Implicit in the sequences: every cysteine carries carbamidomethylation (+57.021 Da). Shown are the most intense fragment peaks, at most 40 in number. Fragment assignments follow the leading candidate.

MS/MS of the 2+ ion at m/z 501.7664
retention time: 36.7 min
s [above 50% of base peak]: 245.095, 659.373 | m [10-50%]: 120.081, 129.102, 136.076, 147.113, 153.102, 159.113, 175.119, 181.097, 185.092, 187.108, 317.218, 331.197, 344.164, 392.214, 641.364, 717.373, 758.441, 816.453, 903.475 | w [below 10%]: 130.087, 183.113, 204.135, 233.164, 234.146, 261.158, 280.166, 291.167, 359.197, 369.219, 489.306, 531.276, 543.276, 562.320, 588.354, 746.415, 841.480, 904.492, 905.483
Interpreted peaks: y1 = 147.113; y2 = 234.146; y3 = 291.167; y4 = 392.214; y6 = 562.320; y7 = 659.373; y8 = 758.441; y9 = 905.483; b2 = 245.095; b3 = 344.164; y1-H2O = 129.102; y1-NH3 = 130.087; y7-H2O = 641.364; y9-CH4SO = 841.480; b2-CH4SO = 181.097; b3-CH4SO = 280.166
Putative peptide: PM[Oxidation]VPGLTGSK (prob. 0.99)
PTMs: oxidation on M2 | Formula: C43H75N11O14S | Theoretical neutral mass: 1001.5216 Da | From protein: Tyrosine--tRNA ligase, cytoplasmic (YARS1, P54577) | Protein's organism: Homo sapiens | Observed mass: 1001.518 Da | Residues whose order the peaks leave open: G5-L6

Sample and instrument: Organism: Homo sapiens. Precursor fragmentation: HCD.